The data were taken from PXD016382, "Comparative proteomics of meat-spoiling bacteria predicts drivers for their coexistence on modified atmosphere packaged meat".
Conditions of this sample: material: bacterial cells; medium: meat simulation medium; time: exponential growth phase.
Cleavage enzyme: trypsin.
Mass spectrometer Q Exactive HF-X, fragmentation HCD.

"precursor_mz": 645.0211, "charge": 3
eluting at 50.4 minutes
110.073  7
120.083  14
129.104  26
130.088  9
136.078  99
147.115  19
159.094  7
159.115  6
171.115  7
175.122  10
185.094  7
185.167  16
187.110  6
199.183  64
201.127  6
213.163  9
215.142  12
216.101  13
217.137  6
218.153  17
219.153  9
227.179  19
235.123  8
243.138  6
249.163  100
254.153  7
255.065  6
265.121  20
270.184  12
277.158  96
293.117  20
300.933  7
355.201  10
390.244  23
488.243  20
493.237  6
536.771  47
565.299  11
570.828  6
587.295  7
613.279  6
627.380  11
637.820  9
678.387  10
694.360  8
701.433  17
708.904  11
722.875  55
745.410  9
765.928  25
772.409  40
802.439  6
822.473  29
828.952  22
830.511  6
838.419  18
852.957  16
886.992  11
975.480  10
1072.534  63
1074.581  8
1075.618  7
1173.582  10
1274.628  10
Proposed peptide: LYIVGLTTPHC[Carbamidomethyl]ISTTTR
Confidence in the match: 99%
Error: +14.3 ppm
Backbone bonds with an ion: 12 of 16
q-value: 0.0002
Source protein: Cysteine hydrolase family protein (RAK27_04405, A0AAW9JQV2)
Organism: Carnobacterium maltaromaticum
Stretches of unproven order: L1-Y2, S13-T16
Ions assigned: a2 249.163 | immonium Y 136.078 | b2 277.158 | y9 1072.534 | y13++ 722.875 | y9++ 536.771 | y14++ 772.409 | b3 390.244 | y15++ 828.952 | y8++ 488.243 | y7 838.419 | int IV-CO 185.167 | int LT 215.142 | int IVG 270.184 | y5 565.299 | y1 175.122 | y11 1274.628 | y10 1173.582 | y8 975.480 | y6 678.387 | y11++ 637.820 | int IV 213.163 | int PH 235.123 | y12++ 694.360 | immonium H 110.073 | y10++ 587.295 | int GL 171.115 | int IS 201.127